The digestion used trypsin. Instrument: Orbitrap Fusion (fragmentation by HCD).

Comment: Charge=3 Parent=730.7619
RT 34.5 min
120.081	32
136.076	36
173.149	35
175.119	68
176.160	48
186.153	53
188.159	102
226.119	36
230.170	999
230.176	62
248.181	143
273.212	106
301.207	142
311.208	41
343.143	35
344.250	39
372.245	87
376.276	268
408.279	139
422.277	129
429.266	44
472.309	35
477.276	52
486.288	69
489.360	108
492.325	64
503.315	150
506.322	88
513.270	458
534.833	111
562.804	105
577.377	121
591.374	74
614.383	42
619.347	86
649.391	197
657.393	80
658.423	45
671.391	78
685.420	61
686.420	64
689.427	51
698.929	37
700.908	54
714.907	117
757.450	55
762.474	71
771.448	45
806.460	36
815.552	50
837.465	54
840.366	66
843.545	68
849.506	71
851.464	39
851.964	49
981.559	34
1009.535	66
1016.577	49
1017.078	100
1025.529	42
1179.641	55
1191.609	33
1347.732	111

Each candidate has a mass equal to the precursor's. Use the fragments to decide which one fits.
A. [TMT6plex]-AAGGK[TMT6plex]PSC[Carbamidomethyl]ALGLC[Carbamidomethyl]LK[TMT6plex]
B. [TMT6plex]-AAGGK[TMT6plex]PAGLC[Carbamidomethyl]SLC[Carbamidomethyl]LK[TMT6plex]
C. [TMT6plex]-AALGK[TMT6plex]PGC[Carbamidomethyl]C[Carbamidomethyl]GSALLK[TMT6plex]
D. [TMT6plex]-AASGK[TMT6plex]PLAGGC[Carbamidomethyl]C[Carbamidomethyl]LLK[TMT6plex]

B fits best. Matches (b and y ions) = 14 for A, 21 for B, 5 for C and 7 for D.

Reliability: 0.99
Peak assignments: 226.119 [int PAG] | 230.170 [tag ion] | 273.212 [a1] | 301.207 [b1] | 344.250 [a2] | 372.245 [b2] | 376.276 [y1] | 422.277 [b5++] | 429.266 [b3] | 472.309 [int GGK[TMT6plex]] | 486.288 [b4] | 489.360 [y2] | 506.322 [b7++] | 534.833 [b8++] | 591.374 [b9++] | 649.391 [y3] | 671.391 [b10++] | 714.907 [b11++] | 762.474 [y4] | 771.448 [b12++] | 815.552 [a5] | 843.545 [b5] | 849.506 [y5] | 851.464 [b13++] | 851.964 [b13++ isotope] | 1009.535 [y6] | 1179.641 [y8] | 1347.732 [y10]